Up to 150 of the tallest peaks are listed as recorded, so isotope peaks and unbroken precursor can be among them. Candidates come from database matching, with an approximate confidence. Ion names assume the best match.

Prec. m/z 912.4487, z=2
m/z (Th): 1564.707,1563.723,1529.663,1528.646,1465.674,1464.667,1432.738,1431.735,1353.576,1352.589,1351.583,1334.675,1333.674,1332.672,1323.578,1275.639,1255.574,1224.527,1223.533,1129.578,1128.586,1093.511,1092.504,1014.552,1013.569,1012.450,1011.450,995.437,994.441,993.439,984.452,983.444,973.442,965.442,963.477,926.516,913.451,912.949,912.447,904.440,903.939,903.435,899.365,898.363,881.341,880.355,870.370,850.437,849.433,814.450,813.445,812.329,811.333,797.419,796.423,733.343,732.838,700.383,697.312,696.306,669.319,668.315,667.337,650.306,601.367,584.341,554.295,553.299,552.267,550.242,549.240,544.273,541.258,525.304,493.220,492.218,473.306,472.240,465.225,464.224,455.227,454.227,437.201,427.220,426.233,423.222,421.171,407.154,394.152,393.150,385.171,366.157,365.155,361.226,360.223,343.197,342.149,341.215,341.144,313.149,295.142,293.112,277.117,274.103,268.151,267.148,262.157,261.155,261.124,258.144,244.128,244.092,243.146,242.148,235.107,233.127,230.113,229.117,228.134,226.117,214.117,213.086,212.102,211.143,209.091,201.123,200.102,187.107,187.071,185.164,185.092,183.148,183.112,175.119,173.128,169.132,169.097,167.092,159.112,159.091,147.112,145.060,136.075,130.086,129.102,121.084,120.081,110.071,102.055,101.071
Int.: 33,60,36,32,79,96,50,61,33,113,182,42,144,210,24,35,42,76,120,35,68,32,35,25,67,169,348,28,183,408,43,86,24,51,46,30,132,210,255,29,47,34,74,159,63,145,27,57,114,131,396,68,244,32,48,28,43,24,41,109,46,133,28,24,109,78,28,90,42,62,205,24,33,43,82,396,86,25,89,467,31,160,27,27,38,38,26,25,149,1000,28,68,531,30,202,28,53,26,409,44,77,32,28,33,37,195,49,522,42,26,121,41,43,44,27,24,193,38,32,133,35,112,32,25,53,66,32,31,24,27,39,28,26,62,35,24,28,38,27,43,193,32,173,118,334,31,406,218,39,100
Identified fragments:
147.112: y1+ +K
261.155: y2+ +N
360.223: y3+ +V
473.306: y4+ +L
601.367: y5+ +Q
813.445: y7+ +PD
1128.586: y10+ +DSL
1332.672: y12+ +GF
1431.735: y13+ +V
393.150: b4+
492.218: b5+ +V
549.240: b6+ +G
696.306: b7+ +F
811.333: b8+ +D
898.363: b9+ +S
1011.450: b10+ +L
1223.533: b12+ +PD
1351.583: b13+ +Q
1464.667: b14+ +L
732.838: b14++
1563.723: b15+ +V
129.102: y1-H2O+
130.086: y1-NH3+
243.146: y2-H2O+
244.128: y2-NH3+
343.197: y3-NH3+
584.341: y5-NH3+
796.423: y7-NH3+
880.355: b9-H2O+
881.341: b9-NH3+
993.439: b10-H2O+
365.155: a4+
464.224: a5+
668.315: a7+
870.370: a9+
903.435: precursor-H2O++
903.939: precursor-NH3++
912.447: precursor++
145.060: int SG
173.128: int SL-CO
183.112: int SL-H2O
183.148: int LP-CO
185.092: int PD-CO
201.123: int SL
211.143: int LP
213.086: int PD
214.117: int VN
242.148: int QL
244.092: int DQ
341.144: int PDQ
341.215: int QLV
407.154: int GFDS
454.227: int LPDQ
553.299: int PDQLV
667.337: int PDQLVN
101.071: imm(Q)
110.071: imm(H)
120.081: imm(F)
121.084: imm(F) 13C
262.157: y2+ 13C
342.149: int PDQ 13C
361.226: y3+ 13C
366.157: a4+ 13C
394.152: b4+ 13C
455.227: int LPDQ 13C
465.225: a5+ 13C
493.220: b5+ 13C
550.242: b6+ 13C
669.319: a7+ 13C
697.312: b7+ 13C
733.343: b14++ 13C
797.419: y7-NH3+ 13C
812.329: b8+ 13C
814.450: y7+ 13C
899.365: b9+ 13C
904.440: precursor-NH3++ 13C
912.949: precursor++ 13C
913.451: precursor++ 13C2
994.441: b10-H2O+ 13C
995.437: b10-H2O+ 13C2
1012.450: b10+ 13C
1224.527: b12+ 13C
1333.674: y12+ 13C
1334.675: y12+ 13C2
1352.589: b13+ 13C
1432.738: y13+ 13C
1465.674: b14+ 13C
Matches: {"(-17.03)-QSGHVGFDSLPDQLVNK": "almost certain"}
PTMs: cyclisation to pyroglutamate on the N-terminus; Elemental formula: C80H122N22O27; Bonds covered: 12 of 16; From protein: Septin-2 (Septin2, P54359); Protein positions: 20-36; Taxon: Drosophila melanogaster; Neutral mass: 1822.883 Da

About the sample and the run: Taxon: Drosophila melanogaster. Digestion was done with trypsin. Instrument = Q Exactive; fragmentation = HCD.